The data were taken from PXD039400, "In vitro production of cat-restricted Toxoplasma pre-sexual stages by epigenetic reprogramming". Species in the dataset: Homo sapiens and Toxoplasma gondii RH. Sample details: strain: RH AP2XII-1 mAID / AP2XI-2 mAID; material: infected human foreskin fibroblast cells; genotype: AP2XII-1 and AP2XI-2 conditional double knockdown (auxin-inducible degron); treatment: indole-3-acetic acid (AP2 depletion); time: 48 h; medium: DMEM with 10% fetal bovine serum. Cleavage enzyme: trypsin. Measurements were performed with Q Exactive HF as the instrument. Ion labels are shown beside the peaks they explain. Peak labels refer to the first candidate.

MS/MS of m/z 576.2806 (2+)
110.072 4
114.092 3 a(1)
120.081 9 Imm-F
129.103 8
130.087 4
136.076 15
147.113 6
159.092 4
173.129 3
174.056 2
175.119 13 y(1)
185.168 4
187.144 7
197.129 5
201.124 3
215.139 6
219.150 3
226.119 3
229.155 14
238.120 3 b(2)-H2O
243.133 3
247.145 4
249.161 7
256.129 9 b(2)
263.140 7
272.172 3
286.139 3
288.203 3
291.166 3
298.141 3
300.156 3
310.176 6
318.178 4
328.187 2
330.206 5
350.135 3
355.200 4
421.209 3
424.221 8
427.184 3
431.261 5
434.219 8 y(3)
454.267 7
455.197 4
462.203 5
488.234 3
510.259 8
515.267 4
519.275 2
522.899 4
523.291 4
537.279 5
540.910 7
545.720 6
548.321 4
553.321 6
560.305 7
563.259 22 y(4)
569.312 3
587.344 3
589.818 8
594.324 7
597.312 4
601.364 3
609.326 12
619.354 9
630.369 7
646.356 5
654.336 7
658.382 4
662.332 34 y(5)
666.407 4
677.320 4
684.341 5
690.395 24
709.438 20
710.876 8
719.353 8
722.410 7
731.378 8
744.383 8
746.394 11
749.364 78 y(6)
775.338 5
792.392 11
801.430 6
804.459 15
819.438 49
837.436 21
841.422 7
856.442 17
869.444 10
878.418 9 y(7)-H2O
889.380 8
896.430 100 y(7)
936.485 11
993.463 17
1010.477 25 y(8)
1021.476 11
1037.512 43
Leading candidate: [Acetyl]-VNFSVEQMR
Certainty: 0.99
Lower-ranked matches: none close
Chemical formula: C49H78N14O16S
Calculated mass: 1150.5441 Da
Error: +2.2 ppm
Share of listed intensity explained: 32%
Backbone bonds with an ion: 7 of 8
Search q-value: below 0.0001
Protein's organism: Toxoplasma gondii
Precursor neutral mass: 1150.547 Da
Residues whose order the peaks leave open: Q7-M8